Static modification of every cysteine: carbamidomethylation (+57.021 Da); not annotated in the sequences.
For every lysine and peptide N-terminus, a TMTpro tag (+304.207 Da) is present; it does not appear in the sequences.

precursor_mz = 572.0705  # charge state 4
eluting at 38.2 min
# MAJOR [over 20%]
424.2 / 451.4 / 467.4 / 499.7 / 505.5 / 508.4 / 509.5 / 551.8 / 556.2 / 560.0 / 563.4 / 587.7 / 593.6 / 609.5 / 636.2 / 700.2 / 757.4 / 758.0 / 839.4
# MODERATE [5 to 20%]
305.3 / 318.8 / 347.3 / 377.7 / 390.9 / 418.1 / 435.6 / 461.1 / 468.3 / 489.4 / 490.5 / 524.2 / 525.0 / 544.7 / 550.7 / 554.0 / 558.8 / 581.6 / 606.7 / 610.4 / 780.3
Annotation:
ion	m/z
y3++	305.3
y1	451.4
b2	489.4
y2	508.4
y2 iso1	509.5
y3	609.5
y3 iso1	610.4
b8++	700.2
b9++	757.4
b10++	839.4
Best match: AIM[Oxidation]GSGKEDYTGK
How sure: almost certain, 99%
Modifications: oxidation on M3
Chemical formula: C81[13C]21H168N18[15N]6O31S
Calculated mass: 2284.2555 Da
Mass error: -1.1 ppm
Share of listed intensity explained: 32%
Protein's organism: Homo sapiens
Observed mass: 2284.253 Da
Residues whose order the peaks leave open: A1-I2, M3-E8

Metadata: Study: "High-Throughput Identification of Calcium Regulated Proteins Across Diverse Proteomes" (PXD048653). Sample source (organism): Homo sapiens. The enzyme used for digestion was trypsin. Fragmentation was carried out by CID, with Orbitrap Eclipse as the instrument. Fragments were measured at unit resolution, so match them within 0.5 m/z.